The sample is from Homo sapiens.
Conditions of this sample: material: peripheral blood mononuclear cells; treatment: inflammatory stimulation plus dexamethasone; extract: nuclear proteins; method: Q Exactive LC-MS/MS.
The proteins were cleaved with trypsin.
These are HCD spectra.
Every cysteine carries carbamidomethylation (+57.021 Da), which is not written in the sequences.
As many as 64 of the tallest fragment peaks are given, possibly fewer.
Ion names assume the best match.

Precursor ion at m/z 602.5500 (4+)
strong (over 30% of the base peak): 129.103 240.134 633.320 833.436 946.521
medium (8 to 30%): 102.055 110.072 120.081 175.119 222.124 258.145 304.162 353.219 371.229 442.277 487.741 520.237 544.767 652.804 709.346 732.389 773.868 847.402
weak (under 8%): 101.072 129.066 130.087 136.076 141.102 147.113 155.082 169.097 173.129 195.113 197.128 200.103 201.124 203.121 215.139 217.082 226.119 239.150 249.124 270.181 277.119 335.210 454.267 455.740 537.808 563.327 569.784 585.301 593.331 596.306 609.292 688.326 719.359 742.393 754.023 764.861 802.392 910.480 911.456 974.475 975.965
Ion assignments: 175.12 -> y1, 442.28 -> y4, 974.48 -> y8, 487.74 -> y8^2, 544.77 -> y9^2, 609.29 -> y10^2, 652.80 -> y11^2, 709.35 -> y12^2, 773.87 -> y13^2, 847.40 -> y14^2, 911.46 -> y15^2, 975.97 -> y16^2, 585.30 -> b5, 764.86 -> y13-H2O^2, 239.15 -> b2-H2O, 240.13 -> b2-NH3, 120.08 -> b2-H2O^2, 101.07 -> immonium Q, 102.06 -> immonium E
Call: KQAQEKFELSENCSERPGLR selected as M+1
Estimated confidence: fairly high
Explained intensity: 37%
From protein: Dynactin subunit 1 (DCTN1, Q14203)
Location: 624-643
Organism: Homo sapiens
Order not fixed by the main ion series: K1-Q4, C13-R16, P17-L19